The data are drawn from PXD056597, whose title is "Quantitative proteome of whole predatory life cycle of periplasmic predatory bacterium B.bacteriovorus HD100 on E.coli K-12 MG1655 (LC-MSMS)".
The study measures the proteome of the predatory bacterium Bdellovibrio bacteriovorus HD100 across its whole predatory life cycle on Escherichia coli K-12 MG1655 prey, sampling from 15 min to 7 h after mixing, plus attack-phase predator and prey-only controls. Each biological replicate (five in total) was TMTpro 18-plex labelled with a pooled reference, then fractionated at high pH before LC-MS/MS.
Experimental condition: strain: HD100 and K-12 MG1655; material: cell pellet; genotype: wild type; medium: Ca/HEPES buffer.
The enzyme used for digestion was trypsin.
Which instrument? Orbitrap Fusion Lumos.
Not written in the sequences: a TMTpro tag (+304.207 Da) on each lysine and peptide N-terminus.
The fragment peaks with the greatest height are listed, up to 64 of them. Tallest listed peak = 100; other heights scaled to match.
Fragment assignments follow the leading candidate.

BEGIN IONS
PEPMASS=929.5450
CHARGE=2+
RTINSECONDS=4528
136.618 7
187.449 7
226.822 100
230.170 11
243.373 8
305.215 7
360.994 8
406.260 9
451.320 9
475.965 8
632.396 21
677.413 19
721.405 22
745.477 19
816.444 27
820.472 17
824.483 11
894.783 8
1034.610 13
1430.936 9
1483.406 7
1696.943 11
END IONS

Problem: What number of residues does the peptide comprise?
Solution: A total of 11 residues.

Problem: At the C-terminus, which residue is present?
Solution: Lysine, i.e. K.

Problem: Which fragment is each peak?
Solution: 451.32 y1 +K; 677.41 y3 +PE; 824.48 y4 +F; 406.26 b1 +T; 721.41 b4 +SVE; 820.47 b5 +V; 1034.61 b7 +IT; 305.22 intact tag

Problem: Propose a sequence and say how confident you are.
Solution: TSVEVITFPEK
Conf.: 0.99

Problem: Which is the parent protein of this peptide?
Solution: Putative glycosyltransferase (Bd1868, Q6MLY5), residues 53 to 63.

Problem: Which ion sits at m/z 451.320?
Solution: The signal at m/z 451.320 corresponds to y1, namely the last residue (K), charge 1+.

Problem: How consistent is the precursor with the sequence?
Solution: Since the calculated m/z is 929.5445, the error works out to +0.5 ppm.